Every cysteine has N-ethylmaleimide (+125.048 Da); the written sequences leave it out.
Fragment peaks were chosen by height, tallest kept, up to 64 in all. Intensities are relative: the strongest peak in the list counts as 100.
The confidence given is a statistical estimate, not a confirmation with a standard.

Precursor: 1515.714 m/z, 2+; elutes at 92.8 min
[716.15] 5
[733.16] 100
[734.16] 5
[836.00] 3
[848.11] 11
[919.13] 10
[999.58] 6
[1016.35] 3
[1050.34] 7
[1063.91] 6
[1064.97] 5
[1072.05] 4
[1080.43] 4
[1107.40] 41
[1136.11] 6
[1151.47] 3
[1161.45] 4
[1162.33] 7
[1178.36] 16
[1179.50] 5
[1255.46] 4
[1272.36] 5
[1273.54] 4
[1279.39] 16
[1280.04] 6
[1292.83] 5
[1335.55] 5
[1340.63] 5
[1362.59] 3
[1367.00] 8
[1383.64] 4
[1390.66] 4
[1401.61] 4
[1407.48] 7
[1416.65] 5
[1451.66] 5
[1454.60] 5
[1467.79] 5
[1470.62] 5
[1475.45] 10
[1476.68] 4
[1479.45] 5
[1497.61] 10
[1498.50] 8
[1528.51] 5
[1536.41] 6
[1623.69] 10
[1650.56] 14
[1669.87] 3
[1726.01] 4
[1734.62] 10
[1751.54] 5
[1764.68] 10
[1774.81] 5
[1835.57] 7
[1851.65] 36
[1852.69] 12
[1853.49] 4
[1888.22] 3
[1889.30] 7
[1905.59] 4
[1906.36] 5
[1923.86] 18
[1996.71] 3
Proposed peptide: VVVLNTNLYYSNNEQTAGMADPGEQFR
P(correct): 0.99
Modifications: none
Elemental formula: C131H200N36O45S
Calculated monoisotopic mass: 3029.4189 Da
Bonds covered: 15 of 26
Neutral mass: 3029.413 Da
Order not shown by the fragments: L4-Y9, P22-R27
Labelled peaks: 733.16 -> y6, 1107.40 -> y10, 1851.65 -> y17, 1923.86 -> b17, 1279.39 -> y12, 1178.36 -> y11, 1650.56 -> y15, 848.11 -> y7, 1623.69 -> b14, 1764.68 -> y16, 919.13 -> y8, 1734.62 -> b15-NH3, 1367.00 -> y24^2, 1050.34 -> y9, 1407.48 -> y13, 1162.33 -> b10-NH3, 1536.41 -> y14, 1416.65 -> y25^2, 734.16 -> y6+i, 716.15 -> y6-NH3, 1751.54 -> b15, 1016.35 -> b9, 1362.59 -> b12-H2O, 1151.47 -> a10, 1996.71 -> y18-H2O

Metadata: Enzyme used for proteolysis: trypsin. MS2 spectra: CID, acquired on Orbitrap Fusion Lumos. Fragments were measured at unit resolution, so match them within 0.5 m/z.